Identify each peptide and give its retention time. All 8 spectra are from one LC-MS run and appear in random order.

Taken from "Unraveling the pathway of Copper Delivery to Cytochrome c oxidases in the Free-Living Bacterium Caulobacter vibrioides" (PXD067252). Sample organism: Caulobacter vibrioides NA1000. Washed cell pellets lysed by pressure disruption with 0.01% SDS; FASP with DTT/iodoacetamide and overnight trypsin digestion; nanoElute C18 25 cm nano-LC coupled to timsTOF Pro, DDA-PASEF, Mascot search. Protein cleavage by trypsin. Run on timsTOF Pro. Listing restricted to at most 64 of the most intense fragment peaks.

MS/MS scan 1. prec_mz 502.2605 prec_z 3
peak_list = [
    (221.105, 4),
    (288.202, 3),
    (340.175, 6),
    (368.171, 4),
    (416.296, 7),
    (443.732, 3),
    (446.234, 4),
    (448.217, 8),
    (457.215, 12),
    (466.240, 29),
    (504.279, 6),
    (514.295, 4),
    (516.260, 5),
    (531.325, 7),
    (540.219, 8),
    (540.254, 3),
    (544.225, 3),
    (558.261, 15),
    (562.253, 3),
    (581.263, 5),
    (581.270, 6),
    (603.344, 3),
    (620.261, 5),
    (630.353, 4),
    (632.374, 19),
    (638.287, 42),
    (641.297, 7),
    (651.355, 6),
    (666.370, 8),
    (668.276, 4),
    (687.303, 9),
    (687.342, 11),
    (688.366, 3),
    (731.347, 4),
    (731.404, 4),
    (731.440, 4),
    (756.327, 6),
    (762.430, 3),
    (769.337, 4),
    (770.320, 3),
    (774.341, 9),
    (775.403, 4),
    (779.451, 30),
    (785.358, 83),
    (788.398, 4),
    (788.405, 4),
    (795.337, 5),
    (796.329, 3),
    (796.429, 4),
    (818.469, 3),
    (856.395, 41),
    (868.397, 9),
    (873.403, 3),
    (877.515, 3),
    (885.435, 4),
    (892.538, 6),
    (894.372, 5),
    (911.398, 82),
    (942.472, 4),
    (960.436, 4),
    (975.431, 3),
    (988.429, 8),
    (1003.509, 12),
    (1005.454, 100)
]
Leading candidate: GRGADTESVTDLRK (almost certain)
Labelled peaks:
y5: 632.374
b6: 558.261
b5: 457.215
b8: 774.341
b7: 687.303
y4: 531.325
y3: 416.296
b8-H2O: 756.327
y6: 731.440
y4-NH3: 514.295
b9: 873.403
y7: 818.469
b6-H2O: 540.254
RT (min): 17.7

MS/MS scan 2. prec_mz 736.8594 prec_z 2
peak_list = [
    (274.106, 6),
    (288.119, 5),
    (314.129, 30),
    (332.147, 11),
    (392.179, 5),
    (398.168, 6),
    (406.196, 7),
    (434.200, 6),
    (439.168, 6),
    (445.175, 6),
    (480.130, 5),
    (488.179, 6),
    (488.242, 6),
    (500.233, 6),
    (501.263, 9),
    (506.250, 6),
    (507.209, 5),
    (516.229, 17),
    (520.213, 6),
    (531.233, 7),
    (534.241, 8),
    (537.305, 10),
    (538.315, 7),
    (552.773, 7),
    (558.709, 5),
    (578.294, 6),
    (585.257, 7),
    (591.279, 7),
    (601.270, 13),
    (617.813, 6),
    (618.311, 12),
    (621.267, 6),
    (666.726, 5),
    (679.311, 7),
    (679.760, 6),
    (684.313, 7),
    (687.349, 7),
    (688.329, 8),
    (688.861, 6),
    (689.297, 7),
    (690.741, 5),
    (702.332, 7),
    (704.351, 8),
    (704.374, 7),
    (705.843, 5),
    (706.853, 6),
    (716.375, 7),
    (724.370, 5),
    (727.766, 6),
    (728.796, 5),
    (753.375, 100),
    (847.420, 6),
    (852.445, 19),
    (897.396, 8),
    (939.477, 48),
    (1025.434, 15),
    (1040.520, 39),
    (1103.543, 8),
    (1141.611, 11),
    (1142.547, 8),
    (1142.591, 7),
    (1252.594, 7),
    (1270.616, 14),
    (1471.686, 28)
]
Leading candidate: TTETTSVSEGYAVK (almost certain)
Labelled peaks:
y7: 753.375
y9: 939.477
y10: 1040.520
b3-H2O: 314.129
y8: 852.445
b5-H2O: 516.229
y12: 1270.616
b3: 332.147
y5: 537.305
b5: 534.241
b7-H2O: 702.332
y12-H2O: 1252.594
b6: 621.267
RT (min): 22.2

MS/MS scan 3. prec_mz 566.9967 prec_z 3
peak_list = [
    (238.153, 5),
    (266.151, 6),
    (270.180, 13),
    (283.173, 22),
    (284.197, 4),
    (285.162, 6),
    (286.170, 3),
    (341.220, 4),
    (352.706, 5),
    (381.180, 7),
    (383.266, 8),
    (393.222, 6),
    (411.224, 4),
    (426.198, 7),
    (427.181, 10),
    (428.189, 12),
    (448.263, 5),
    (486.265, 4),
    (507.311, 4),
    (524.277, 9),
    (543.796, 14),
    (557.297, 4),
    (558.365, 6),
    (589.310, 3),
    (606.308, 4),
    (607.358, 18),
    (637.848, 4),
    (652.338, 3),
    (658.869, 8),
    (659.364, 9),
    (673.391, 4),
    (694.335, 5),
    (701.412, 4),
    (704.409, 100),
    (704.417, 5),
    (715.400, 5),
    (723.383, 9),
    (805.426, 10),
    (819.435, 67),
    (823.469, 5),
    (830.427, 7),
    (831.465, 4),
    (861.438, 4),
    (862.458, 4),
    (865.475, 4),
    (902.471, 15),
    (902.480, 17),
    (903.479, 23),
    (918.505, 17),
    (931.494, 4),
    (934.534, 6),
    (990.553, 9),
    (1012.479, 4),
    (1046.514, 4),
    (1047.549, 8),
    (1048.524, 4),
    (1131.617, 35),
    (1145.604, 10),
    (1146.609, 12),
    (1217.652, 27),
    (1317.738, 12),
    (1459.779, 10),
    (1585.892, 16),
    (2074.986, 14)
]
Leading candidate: IGVLVAVESTGDKAALR (almost certain)
Labelled peaks:
y12: 1217.652
y9: 918.505
y16: 1585.892
b3: 270.180
y11: 1146.609
y10(2+): 524.277
y10: 1047.549
y13(2+): 658.869
b4: 383.266
y5: 558.365
y14(2+): 715.400
y6: 673.391
y8: 831.465
RT (min): 36.1

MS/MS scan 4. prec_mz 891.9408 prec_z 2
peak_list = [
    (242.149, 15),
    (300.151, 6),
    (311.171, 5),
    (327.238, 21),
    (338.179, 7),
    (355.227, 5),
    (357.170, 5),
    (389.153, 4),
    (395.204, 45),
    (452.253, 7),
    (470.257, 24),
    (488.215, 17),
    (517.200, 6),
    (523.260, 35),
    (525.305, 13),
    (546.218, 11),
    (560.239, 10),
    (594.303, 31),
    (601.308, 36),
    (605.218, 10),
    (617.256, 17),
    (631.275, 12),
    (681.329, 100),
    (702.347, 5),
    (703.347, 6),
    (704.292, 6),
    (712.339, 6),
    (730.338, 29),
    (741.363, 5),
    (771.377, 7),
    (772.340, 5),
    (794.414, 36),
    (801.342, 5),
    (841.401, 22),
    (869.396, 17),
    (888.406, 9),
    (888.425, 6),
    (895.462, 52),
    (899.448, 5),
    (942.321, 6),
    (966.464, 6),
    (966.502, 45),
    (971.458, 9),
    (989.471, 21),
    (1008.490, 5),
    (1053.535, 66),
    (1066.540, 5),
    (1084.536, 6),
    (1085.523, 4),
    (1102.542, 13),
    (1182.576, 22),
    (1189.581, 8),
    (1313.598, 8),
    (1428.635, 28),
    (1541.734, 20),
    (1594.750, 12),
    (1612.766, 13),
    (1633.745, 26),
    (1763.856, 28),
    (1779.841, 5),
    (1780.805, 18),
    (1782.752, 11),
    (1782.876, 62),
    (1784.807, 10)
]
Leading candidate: AVAIDMESATISAQGYR (almost certain)
Labelled peaks:
y6: 681.329
y10: 1053.535
p: 1782.876
y8: 895.462
y9: 966.502
y3: 395.204
b6: 601.308
y7: 794.414
y4: 523.260
y5: 594.303
b7: 730.338
y13: 1428.635
b5: 470.257
y11: 1182.576
b10: 989.471
y14: 1541.734
b3: 242.149
b11: 1102.542
y15: 1612.766
y15-H2O: 1594.750
b9: 888.406
b10-H2O: 971.458
b12: 1189.581
y12: 1313.598
y2: 338.179
b5-H2O: 452.253
y14(2+): 771.377
b11-H2O: 1084.536
b7-H2O: 712.339
a7: 702.347
RT (min): 35.7

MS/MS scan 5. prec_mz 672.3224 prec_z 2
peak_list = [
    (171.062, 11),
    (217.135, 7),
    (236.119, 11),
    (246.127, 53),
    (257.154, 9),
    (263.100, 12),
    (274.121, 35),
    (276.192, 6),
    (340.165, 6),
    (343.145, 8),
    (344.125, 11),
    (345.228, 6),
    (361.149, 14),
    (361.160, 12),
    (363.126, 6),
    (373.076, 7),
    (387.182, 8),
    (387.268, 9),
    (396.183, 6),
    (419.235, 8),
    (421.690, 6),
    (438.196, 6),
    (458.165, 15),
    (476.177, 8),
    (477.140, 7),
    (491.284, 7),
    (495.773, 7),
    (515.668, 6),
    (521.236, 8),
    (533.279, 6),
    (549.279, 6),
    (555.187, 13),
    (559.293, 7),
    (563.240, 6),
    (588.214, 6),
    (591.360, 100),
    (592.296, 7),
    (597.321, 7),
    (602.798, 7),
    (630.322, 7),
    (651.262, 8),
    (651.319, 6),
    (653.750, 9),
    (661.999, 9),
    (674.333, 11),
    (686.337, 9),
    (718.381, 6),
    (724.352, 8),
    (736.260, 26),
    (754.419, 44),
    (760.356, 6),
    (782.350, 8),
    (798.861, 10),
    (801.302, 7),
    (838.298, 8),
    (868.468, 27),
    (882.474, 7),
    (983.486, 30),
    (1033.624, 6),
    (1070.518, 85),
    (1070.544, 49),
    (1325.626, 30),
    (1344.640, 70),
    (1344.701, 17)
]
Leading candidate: C(cam)LSDNYGFLVR (almost certain)
Labelled peaks:
y5: 591.360
y9: 1070.518
a2: 246.127
y6: 754.419
b2: 274.121
y8: 983.486
y7: 868.468
b6-NH3: 736.260
b4-H2O: 458.165
b3: 361.149
y3: 387.268
b4: 476.177
b3-H2O: 343.145
RT (min): 37.4

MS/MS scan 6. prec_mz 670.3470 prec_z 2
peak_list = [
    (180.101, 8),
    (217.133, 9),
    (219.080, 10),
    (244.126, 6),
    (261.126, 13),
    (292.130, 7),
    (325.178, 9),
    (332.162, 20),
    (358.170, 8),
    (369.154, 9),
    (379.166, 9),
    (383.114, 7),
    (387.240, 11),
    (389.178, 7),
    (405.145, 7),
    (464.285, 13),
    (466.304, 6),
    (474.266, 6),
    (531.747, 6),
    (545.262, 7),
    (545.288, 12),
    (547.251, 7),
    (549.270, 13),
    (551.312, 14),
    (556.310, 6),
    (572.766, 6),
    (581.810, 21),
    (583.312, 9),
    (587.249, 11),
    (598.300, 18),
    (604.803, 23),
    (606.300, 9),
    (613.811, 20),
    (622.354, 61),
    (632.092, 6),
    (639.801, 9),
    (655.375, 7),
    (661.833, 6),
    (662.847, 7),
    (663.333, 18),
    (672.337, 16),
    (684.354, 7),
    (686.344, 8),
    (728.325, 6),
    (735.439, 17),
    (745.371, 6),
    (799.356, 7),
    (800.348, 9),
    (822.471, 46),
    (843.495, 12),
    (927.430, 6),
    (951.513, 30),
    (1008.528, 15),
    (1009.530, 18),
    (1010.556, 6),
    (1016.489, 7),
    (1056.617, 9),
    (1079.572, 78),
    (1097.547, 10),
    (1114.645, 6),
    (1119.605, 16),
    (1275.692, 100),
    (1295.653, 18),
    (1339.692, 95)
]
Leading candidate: IM(ox)AGESLASFGLK (almost certain)
Labelled peaks:
p: 1339.692
y11: 1079.572
y6: 622.354
y8: 822.471
y9: 951.513
y12-H2O(2+): 604.803
y12-CH4SO(2+): 581.810
y12(2+): 613.811
b3: 332.162
y10 13C: 1009.530
y7: 735.439
y10: 1008.528
y5: 551.312
y4: 464.285
b2: 261.126
b6-H2O: 587.249
SFG internal: 292.130
M(ox)AGE internal: 405.145
p-NH3(2+): 661.833
RT (min): 37.6

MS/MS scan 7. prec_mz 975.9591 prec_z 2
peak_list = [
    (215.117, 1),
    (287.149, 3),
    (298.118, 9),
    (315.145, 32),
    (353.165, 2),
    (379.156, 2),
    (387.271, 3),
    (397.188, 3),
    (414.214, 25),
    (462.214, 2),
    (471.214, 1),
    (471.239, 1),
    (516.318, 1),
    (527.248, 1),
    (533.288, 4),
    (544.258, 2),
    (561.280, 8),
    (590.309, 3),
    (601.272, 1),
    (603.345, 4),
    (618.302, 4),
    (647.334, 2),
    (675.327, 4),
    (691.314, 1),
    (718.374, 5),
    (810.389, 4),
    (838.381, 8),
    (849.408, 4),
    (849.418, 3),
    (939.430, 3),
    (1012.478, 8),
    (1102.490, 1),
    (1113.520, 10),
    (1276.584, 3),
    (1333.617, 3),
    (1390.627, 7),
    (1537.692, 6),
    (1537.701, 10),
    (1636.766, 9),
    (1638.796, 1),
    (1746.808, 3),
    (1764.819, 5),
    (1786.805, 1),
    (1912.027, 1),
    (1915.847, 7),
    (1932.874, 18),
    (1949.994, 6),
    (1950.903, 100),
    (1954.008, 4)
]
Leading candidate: WQVFGGYTYMDSELVR (almost certain)
Labelled peaks:
p: 1950.903
b2: 315.145
b3: 414.214
y9: 1113.520
y13: 1537.701
y14: 1636.766
b2-NH3: 298.118
b4: 561.280
b7: 838.381
y8: 1012.478
y12: 1390.627
y15: 1764.819
y6: 718.374
b5: 618.302
a7: 810.389
y5: 603.345
b6: 675.327
a4: 533.288
y10: 1276.584
y7: 849.418
a2: 287.149
y11: 1333.617
y3: 387.271
b8: 939.430
b3-NH3: 397.188
a5: 590.309
y15-H2O: 1746.808
b4-NH3: 544.258
a6: 647.334
b5-NH3: 601.272
y4: 516.318
b9: 1102.490
RT (min): 43.3

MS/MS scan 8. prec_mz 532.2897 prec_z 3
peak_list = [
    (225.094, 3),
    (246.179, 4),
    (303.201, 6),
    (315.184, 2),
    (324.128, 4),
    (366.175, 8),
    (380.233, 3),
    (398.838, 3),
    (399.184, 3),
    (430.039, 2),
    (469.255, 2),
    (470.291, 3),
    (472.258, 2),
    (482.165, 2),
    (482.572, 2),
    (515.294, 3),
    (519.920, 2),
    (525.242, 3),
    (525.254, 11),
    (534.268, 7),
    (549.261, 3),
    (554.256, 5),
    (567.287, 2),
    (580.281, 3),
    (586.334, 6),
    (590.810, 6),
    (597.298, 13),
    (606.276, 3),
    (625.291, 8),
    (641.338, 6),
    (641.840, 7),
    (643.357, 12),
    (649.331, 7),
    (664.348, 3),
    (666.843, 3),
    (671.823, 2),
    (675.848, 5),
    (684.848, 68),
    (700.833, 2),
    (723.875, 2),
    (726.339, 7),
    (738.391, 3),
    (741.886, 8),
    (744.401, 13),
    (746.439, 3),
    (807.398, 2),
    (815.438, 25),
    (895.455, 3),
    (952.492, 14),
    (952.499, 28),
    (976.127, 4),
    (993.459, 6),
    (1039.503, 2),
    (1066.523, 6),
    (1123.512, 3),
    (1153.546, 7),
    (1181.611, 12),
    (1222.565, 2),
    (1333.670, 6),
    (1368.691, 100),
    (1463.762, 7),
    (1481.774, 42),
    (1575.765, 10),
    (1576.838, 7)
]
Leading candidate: LLSTIDHATGPWGVK (almost certain)
Labelled peaks:
y13: 1368.691
y13(2+): 684.848
y14: 1481.774
b9: 952.499
y8: 815.438
y7: 744.401
b6: 643.357
y10-H2O(2+): 525.254
IDH internal: 366.175
y14-H2O: 1463.762
y10(2+): 534.268
y12(2+) 13C: 641.840
y12(2+): 641.338
y3: 303.201
y11(2+): 590.810
y5: 586.334
y13-H2O(2+): 675.848
y2: 246.179
DHA internal: 324.128
y4-NH3: 472.258
RT (min): 34.8